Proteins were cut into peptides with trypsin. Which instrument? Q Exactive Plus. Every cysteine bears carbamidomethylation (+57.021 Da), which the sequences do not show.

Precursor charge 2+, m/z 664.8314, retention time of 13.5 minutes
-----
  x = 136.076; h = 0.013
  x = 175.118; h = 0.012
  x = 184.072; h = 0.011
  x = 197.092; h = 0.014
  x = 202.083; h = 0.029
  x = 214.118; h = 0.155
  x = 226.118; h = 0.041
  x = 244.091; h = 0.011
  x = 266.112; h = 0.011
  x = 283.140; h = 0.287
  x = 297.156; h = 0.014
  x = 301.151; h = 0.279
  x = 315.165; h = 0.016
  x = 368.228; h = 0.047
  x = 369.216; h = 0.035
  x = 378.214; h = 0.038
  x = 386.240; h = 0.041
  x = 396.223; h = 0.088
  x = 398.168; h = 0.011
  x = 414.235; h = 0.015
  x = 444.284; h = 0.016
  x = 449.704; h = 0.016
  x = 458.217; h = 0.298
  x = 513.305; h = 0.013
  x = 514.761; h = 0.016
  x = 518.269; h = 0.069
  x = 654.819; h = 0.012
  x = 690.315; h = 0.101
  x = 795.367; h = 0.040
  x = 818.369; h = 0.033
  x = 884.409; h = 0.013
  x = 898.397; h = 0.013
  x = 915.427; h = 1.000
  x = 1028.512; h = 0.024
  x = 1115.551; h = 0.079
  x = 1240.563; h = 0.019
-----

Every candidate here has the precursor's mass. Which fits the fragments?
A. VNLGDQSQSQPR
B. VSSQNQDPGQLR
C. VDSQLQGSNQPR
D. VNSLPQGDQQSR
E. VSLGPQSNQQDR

D

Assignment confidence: confident
Annotated peaks: y8 915.43; y8++ 458.22; b3-H2O 283.14; b3 301.15; b2 214.12; y6 690.32; b4-H2O 396.22; y10 1115.55; y4 518.27; PQ internal 226.12; a4 386.24; y7 818.37; NS internal 202.08; y9 1028.51; y8-NH3++ 449.70; y9++ 514.76; NSL internal 315.17; b4 414.24; b2-NH3 197.09; NSL-H2O internal 297.16; y8-NH3 898.40; y1 175.12; NS-H2O internal 184.07; PQGD internal 398.17; DQ internal 244.09